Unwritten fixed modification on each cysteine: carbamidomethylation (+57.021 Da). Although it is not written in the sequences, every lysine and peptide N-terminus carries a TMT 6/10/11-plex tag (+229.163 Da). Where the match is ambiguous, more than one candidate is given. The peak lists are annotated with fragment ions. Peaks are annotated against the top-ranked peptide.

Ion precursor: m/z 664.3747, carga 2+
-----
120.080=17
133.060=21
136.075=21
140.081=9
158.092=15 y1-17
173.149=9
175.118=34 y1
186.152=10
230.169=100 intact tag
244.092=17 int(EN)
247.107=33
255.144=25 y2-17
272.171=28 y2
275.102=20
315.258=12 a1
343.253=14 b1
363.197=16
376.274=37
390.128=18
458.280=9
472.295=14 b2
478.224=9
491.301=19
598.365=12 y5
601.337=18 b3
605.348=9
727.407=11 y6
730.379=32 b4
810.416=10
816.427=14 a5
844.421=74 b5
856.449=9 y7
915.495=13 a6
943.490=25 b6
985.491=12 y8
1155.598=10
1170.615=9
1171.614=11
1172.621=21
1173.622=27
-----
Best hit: IQ(+0.98)EENVIPR
Estimated probability: 0.99
Chemical formula: C55[13C]4H99N14[15N]O19
Monoisotopic mass: 1326.7346 Da
Error: +0.2 ppm
Share of listed intensity explained: 58%
Bonds covered: 8 of 8
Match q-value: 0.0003
Protein's organism: Homo sapiens
Neutral mass: 1326.735 Da
Residues the ladder does not order: none

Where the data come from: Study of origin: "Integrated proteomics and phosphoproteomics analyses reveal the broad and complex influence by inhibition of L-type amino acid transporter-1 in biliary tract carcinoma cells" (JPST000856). Sample: Homo sapiens. Sample details: strain: HuCCT1; material: biliary tract cancer cells; extract: whole proteome. Cleaved with trypsin. MS used: Q Exactive.